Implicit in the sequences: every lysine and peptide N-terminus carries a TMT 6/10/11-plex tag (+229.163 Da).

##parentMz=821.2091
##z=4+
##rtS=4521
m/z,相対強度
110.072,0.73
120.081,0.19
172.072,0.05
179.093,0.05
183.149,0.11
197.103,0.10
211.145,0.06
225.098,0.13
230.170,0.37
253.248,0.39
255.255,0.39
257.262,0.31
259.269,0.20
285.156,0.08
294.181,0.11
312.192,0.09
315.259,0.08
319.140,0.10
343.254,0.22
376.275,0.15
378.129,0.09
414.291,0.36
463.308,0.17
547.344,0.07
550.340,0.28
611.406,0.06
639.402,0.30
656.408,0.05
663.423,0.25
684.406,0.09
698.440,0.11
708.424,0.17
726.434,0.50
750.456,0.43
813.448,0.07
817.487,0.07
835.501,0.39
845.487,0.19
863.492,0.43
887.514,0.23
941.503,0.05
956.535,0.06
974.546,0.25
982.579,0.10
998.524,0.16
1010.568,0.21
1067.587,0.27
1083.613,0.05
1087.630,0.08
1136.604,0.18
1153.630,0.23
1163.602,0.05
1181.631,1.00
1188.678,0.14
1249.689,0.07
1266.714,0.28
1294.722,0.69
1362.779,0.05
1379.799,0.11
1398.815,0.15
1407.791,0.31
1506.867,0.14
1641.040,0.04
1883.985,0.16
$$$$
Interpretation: LAPQSHFGNIIVFDDPITLSHSLSSK, near certain
Molecular formula: C144[13C]8H239N35[15N]2O43
Calculated monoisotopic mass: 3280.7862 Da
Error: +6.4 ppm
Intensity explained: 74%
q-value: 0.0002
Annotated peaks: immonium H at 110.072; immonium F at 120.081; internal GN at 172.072; internal PI-CO at 183.149; internal SH-CO at 197.103; internal PI at 211.145; internal SH at 225.098; intact tag at 230.170; internal GNI at 285.156; internal PIT-H2O at 294.181; internal PIT at 312.192; a1 at 315.259; internal FGN at 319.140; b1 at 343.254; y1 at 376.275; internal FDD at 378.129; b2 at 414.291; y2 at 463.308; y3 at 550.340; a4 at 611.406; b4 at 639.402; y4 at 663.423; a5 at 698.440; b5-H2O at 708.424; b5 at 726.434; y5 at 750.456; a6 at 835.501; b6-H2O at 845.487; b6 at 863.492; y6 at 887.514; y7-H2O at 956.535; y7 at 974.546; b7 at 1010.568; b8 at 1067.587; y8 at 1087.630; a9 at 1153.630; b9 at 1181.631; y9 at 1188.678; a11 at 1379.799; y11 at 1398.815; b11 at 1407.791; b12 at 1506.867; b15 at 1883.985

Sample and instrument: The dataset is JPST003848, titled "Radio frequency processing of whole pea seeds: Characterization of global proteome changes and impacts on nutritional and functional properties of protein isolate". Sample organism: Lathyrus oleraceus subsp. oleraceus. Digestion protease: trypsin. The instrument was Q Exactive.